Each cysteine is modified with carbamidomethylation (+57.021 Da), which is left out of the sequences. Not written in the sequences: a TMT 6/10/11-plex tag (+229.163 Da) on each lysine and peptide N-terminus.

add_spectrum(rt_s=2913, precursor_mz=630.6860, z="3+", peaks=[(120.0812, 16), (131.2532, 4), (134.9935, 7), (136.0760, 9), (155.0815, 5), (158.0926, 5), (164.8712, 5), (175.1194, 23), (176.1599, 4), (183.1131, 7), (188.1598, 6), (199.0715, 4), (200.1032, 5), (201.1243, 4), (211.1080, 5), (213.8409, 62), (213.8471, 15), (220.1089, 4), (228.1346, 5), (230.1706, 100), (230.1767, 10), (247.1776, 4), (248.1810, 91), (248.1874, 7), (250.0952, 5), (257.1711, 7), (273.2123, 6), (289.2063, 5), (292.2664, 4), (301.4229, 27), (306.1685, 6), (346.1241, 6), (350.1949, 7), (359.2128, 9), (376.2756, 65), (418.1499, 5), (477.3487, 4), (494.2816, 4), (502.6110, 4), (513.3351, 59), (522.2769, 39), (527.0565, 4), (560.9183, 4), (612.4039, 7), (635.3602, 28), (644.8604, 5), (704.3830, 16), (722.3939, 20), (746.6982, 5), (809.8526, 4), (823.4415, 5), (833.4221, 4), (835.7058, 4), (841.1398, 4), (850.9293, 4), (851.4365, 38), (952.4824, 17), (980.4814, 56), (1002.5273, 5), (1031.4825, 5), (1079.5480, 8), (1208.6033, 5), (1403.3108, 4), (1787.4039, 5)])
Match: EYLSEEVQAVHK
Conf.: very strong
Chemical formula: C79[13C]8H138N18[15N]2O26; Precursor mass error: +3.2 ppm; Explained intensity: 53%; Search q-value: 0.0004; Taxon: Mus musculus; Precursor neutral mass: 1889.036 Da; Order not shown by the fragments: Q8-A9
Marked peaks:
376.2756 y1
513.3351 y2
257.1711 y2++
612.4039 y3
359.2128 b1
522.2769 b2
635.3602 b3
722.3939 b4
851.4365 b5
980.4814 b6
1079.5480 b7
704.3830 b4-H2O
833.4221 b5-H2O
494.2816 a2
823.4415 a5
952.4824 a6
346.1241 int. SEE
136.0760 immonium Y
230.1706 cleaved tag

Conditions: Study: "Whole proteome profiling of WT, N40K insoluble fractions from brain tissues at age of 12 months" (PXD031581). Sample from Mus musculus. Sample conditions: run type: fraction series; material: hippocampus; time: 12 months of age; extract: RIPA-insoluble fraction (8 M urea, 2% SDS); tmt mix: wild type and N40K transgenic; fraction: 34. The protease here was trypsin. The spectra come from Q Exactive HF, and fragmentation was by HCD.